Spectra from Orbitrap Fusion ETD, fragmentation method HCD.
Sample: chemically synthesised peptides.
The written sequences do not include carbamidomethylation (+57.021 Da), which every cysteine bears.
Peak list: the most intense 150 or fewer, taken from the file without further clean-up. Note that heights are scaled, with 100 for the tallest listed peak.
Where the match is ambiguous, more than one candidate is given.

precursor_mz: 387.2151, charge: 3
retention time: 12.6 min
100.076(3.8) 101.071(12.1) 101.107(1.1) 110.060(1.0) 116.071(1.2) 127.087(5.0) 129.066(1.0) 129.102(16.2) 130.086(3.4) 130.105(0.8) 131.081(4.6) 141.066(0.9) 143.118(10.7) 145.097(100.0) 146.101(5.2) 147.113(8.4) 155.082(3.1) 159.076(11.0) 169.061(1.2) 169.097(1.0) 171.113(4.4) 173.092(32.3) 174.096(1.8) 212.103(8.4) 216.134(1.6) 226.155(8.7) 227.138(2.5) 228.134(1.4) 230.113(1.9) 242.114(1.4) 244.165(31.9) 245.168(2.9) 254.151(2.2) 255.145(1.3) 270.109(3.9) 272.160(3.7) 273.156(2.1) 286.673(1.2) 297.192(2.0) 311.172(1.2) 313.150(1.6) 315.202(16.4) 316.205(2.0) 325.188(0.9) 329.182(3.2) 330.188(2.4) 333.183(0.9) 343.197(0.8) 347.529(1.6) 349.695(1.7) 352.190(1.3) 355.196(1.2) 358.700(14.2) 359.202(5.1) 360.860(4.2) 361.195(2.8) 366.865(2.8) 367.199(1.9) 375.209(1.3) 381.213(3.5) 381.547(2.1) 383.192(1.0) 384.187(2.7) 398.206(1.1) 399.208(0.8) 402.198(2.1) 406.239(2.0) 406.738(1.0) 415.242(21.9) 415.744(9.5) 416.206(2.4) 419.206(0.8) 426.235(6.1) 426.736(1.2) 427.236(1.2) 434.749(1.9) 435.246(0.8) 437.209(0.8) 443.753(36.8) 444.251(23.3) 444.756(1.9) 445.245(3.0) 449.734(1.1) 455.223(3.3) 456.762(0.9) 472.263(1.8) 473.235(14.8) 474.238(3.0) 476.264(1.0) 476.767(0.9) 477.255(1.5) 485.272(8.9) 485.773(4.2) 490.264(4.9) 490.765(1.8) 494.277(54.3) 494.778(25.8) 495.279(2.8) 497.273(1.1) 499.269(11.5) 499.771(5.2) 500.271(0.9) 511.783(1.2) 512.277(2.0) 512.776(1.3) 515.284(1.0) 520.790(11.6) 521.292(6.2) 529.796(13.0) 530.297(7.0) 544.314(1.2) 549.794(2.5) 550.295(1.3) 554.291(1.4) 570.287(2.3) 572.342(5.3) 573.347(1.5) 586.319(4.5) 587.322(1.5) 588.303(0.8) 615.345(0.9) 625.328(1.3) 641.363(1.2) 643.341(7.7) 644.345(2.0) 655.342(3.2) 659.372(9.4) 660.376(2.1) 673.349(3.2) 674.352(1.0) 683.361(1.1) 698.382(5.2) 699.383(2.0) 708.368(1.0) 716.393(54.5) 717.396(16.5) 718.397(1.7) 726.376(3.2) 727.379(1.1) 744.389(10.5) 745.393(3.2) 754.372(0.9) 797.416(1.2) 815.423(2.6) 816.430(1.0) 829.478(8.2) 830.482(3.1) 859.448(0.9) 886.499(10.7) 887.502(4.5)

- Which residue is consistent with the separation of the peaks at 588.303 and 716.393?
  The residue matching the gap of 128.090 is lysine (K), residue mass 128.095.

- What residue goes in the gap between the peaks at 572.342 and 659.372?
  A residue mass of 87.032, that of serine (S), matches the observed gap of 87.030.

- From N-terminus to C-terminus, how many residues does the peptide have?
  12 residues.

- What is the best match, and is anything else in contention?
  TATGLGSKEAPK
Estimated confidence: 99%

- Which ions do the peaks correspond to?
  K immonium = 101.107, y1-H2O = 129.102, y1-NH3 = 130.086, y1-H2O M+1 = 130.105, int(TG-CO) = 131.081, int(TG-H2O) = 141.066, int(GL-CO) = 143.118, a2 = 145.097, a2 M+1 = 146.101, y1 = 147.113, b2-H2O = 155.082, int(TG) = 159.076, int(AP) = 169.097, int(GL) = 171.113, b2 = 173.092, b2 M+1 = 174.096, int(ATG-H2O) = 212.103, int(SK) = 216.134, y2-H2O = 226.155, y2-NH3 = 227.138, int(GLG) = 228.134, int(ATG) = 230.113, y2 = 244.165, y2 M+1 = 245.168, int(TGL-H2O) = 254.151, int(GSK-H2O) = 255.145, int(TGL) = 272.160, int(GSK) = 273.156, y5(2+) = 286.673, y3-H2O = 297.192, int(KEA-H2O) = 311.172, b4-H2O = 313.150, y3 = 315.202, y3 M+1 = 316.205, int(KEA) = 329.182, int(ATGL) = 343.197, b8-H2O(2+) = 349.695, b8(2+) = 358.700, b8(2+) M+1 = 359.202, precursor-H2O(3+) = 381.213, precursor-H2O(3+) M+1 = 381.547, int(GSKE) = 402.198, y8-H2O(2+) = 406.239, y8-H2O(2+) M+1 = 406.738, y8(2+) = 415.242, y8(2+) M+1 = 415.744, b5-H2O = 426.235, b5-H2O M+1 = 427.236, y9-H2O(2+) = 434.749, y9-H2O(2+) M+1 = 435.246, y9(2+) = 443.753, y9(2+) M+1 = 444.251, y9(2+) M+2 = 444.756, b10-H2O(2+) = 449.734, y10-H2O(2+) = 485.272, y10-H2O(2+) M+1 = 485.773, y10(2+) = 494.277, y10(2+) M+1 = 494.778, y10(2+) M+2 = 495.279, y11-H2O(2+) = 520.790, y11-H2O(2+) M+1 = 521.292, y11(2+) = 529.796, y11(2+) M+1 = 530.297, b7-H2O = 570.287, y5 = 572.342, y5 M+1 = 573.347, b7 = 588.303, y6-H2O = 641.363, y6 = 659.372, y6 M+1 = 660.376, b8-H2O = 698.382, b8-H2O M+1 = 699.383, b8 = 716.393, b8 M+1 = 717.396, b8 M+2 = 718.397, y8 = 829.478, y8 M+1 = 830.482, y9 = 886.499, y9 M+1 = 887.502

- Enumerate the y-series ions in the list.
  y1, y2, y3, y5, y6, y8, y9, y10 and y11.

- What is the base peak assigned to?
  At m/z 145.097: a2, corresponding to the first 2 residues (TA), charge 1+, minus CO.

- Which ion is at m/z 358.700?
  The signal at m/z 358.700 is annotated b8(2+): the first 8 residues (TATGLGSK), charge 2+.